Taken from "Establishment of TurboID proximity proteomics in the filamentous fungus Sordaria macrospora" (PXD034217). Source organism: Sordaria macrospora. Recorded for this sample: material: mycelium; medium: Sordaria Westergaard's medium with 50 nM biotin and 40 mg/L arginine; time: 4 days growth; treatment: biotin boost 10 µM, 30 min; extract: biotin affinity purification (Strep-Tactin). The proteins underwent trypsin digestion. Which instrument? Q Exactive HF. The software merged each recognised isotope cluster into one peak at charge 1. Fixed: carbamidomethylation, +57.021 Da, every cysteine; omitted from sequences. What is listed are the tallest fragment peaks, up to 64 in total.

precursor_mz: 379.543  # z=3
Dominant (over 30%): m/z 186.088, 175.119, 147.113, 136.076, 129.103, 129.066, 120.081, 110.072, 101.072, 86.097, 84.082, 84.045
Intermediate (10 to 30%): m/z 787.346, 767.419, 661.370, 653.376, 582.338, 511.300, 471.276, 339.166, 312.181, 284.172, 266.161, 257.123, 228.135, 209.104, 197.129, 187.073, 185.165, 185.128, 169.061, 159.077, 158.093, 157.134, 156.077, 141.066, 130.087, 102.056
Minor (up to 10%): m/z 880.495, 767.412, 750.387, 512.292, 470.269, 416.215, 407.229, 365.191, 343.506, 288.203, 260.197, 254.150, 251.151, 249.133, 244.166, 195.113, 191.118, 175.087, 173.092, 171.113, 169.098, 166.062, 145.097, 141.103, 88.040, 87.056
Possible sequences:
#1 AGQLNAANLHK, probability 0.99
Molecular formula: C48H81N17O15
Theoretical neutral mass: 1135.6098 Da
Share of listed intensity explained: 48%
Cleavages seen: 8 of 10
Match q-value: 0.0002
Organism: Sordaria macrospora
Residues whose order the peaks leave open: A1-G2, N8-L9
Fragment ions: 84.05 is immonium Q-17, 84.08 is immonium K-17, 86.10 is immonium L/I, 87.06 is immonium N, 101.07 is a2, 110.07 is immonium H, 129.07 is b2, 129.10 is y1-18, 130.09 is y1-17, 147.11 is y1, 257.12 is b3, 266.16 is y2-18, 284.17 is y2, 511.30 is y4, 582.34 is y5, 653.38 is y6, 750.39 is y7-17, 767.42 is y7, 880.50 is y8